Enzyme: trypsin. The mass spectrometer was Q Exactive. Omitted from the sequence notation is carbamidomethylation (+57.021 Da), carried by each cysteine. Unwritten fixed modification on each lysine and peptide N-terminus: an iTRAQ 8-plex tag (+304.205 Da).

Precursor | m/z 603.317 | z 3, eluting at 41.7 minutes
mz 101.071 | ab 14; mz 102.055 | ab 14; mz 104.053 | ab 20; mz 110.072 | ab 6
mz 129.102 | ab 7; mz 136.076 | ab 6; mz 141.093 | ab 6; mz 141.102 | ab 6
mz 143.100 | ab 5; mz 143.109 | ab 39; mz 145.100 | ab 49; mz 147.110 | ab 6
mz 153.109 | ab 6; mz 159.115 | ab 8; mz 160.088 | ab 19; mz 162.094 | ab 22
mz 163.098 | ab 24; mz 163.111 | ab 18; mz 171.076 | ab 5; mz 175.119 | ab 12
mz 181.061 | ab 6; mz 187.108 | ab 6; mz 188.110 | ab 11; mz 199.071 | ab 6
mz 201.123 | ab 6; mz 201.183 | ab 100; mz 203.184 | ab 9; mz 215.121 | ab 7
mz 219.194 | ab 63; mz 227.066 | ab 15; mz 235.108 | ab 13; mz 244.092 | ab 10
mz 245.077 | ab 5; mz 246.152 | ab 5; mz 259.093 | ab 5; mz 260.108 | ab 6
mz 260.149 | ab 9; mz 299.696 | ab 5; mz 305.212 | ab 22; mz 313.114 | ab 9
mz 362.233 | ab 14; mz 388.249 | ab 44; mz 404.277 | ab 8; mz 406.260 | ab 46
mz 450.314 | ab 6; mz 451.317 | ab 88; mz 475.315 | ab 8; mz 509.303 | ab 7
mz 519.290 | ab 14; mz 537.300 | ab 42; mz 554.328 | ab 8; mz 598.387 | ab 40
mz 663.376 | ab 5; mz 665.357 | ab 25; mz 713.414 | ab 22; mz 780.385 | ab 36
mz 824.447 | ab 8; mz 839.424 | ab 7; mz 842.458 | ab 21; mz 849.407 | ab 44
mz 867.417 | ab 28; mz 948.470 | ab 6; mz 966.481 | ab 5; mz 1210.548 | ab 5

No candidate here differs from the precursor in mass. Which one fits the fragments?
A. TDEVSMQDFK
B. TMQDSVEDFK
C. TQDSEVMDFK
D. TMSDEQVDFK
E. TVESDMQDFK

The answer is B. How many b and y ions match? 6 for A, 12 for B, 6 for C, 7 for D and 6 for E.

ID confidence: almost certain, 99%
Explained peaks: {"451.317": "y(1)", "406.260": "b(1)", "849.407": "b(5)-18", "537.300": "b(2)", "598.387": "y(2)", "780.385": "b(4)", "867.417": "b(5)", "665.357": "b(3)", "713.414": "y(3)", "305.212": "cleaved tag", "842.458": "y(4)", "104.053": "immonium M", "227.066": "internal-ED-18", "519.290": "b(2)-18", "101.071": "immonium Q", "102.055": "immonium E", "244.092": "internal-QD", "824.447": "y(4)-18", "509.303": "a(2)", "839.424": "a(5)", "260.108": "internal-MQ", "948.470": "b(6)-18", "187.108": "internal-SV", "245.077": "internal-ED", "966.481": "b(6)", "1210.548": "b(8)", "299.696": "y(2)^2"}